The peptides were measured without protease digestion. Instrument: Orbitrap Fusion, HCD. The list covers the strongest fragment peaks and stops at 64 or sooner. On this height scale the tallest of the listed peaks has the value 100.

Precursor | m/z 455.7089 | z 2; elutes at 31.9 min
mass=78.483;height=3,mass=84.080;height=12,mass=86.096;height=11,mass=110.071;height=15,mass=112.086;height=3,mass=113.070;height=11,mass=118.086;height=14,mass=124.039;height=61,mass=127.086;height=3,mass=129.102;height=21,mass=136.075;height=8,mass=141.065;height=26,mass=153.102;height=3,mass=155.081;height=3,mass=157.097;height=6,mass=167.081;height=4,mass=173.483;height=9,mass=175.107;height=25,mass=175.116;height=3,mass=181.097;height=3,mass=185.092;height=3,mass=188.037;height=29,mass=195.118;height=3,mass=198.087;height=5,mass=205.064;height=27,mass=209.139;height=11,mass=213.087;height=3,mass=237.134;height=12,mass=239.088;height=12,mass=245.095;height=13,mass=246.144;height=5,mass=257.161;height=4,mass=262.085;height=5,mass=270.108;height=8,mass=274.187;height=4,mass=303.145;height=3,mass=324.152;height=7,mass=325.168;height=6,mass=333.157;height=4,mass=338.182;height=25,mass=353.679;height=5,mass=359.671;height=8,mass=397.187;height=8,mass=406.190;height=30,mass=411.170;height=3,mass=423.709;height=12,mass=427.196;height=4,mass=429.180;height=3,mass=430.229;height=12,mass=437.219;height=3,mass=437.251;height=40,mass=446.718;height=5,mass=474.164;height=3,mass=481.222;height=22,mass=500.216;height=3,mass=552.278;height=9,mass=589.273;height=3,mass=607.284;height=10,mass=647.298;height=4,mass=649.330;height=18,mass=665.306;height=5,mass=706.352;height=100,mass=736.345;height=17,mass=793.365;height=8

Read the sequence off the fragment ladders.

Since the precursor at m/z 455.7089 has charge 2+, its neutral mass is 909.403 Da.

y series, C-terminal end first, starting from the mass of water plus a proton (19.018):
y1 118.086: +99.068 = V
y2 274.187: +156.101 = R
y3 437.251: +163.064 = Y
y4 552.278: +115.027 = D
y5 649.330: +97.052 = P
y6 706.352: +57.022 = G
From: last y ion; to: whole peptide (MH+); difference: 204.06 = a gap, perhaps C + T, or G + M(+15.99)

We read the b series from the N-terminus, starting from a proton (1.007):
b2 205.064: +204.057 = a gap, perhaps C + T, or G + M(+15.99)
b3 262.085: +57.021 = G
b5 474.164: +212.079 = a gap, perhaps D + P
End of the b ladder to MH+ - H2O: 418.24 = an open gap

These singly charged ions give only part of the sequence: (204.057 Da)GPDYRV.

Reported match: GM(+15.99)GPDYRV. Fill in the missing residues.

Gap 204.057 -> GM(+15.99) (204.057)
Whole peptide: calculated 909.401 Da, measured 909.403.

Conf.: confident
Peak assignments:
immonium R-NH3: 112.086
y1: 118.086
immonium Y: 136.075
b2-CH4SO: 141.065
b3-CH4SO: 198.087
b2: 205.064
y2-NH3: 257.161
b3: 262.085
internal GPD: 270.108
y2: 274.187
y5^2: 325.168
y6^2: 353.679
prec-CH4SO^2: 423.709
y7^2: 427.196
y3: 437.251
b5: 474.164
y4: 552.278
y5: 649.330
y6: 706.352